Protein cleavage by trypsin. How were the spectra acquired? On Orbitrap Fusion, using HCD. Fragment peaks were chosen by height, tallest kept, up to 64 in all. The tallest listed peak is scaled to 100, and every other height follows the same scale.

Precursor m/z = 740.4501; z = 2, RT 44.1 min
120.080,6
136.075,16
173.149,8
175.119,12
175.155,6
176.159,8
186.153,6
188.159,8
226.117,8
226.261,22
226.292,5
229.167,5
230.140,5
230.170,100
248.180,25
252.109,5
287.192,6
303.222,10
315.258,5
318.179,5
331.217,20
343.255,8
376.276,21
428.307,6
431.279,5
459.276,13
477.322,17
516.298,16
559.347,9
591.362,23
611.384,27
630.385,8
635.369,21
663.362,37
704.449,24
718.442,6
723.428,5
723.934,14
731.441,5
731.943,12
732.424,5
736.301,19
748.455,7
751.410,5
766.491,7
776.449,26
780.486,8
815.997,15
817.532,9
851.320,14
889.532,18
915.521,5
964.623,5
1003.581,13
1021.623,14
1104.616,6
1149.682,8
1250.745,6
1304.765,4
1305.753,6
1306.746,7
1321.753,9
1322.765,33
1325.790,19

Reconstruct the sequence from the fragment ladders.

Precursor neutral mass is 1478.886 Da (m/z 740.4501, charge state 2+).

In the y series, reading runs from the C-terminus and begins at water plus a proton (19.018):
y1 376.276: +357.258 = K(+229.16)
y2 477.322: +101.046 = T
y3 591.362: +114.040 = N
y4 704.449: +113.087 = L/I
y5 817.532: +113.083 = L/I
y7 1021.623: +204.091 = a gap that fits F + G (order open)
y8 1149.682: +128.059 = Q
From the end of the y ladder to the whole peptide (MH+): 330.21 = T with the terminal +229.16

The b ladder begins at 1.007 (a proton) and is read from the N-terminus:
b1 331.217: +330.210 = T with the terminal +229.16
b2 459.276: +128.059 = Q
b3 516.298: +57.022 = G
b4 663.362: +147.064 = F
b5 776.449: +113.087 = L/I
b6 889.532: +113.083 = L/I
b7 1003.581: +114.049 = N
b8 1104.616: +101.035 = T
Interval from the last b ion to the full peptide (MH+ less H2O): 357.27 = K(+229.16)

Answer: the peptide is (+229.16)-TQGFILNTK(+229.16), with calculated mass 1478.886 Da. Note that the steps do not separate L from I.

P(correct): 0.99
Labelled peaks:
  120.080 immonium F
  230.170 cleaved tag
  303.222 a(1)
  318.179 GFI internal
  331.217 b(1)
  376.276 y(1)
  431.279 a(2)
  459.276 b(2)
  477.322 y(2)
  516.298 b(3)
  591.362 y(3)
  635.369 a(4)
  663.362 b(4)
  704.449 y(4)
  731.441 precursor-H2O²⁺
  731.943 precursor-NH3²⁺
  748.455 a(5)
  776.449 b(5)
  817.532 y(5)
  889.532 b(6)
  1003.581 b(7)
  1021.623 y(7)
  1104.616 b(8)
  1149.682 y(8)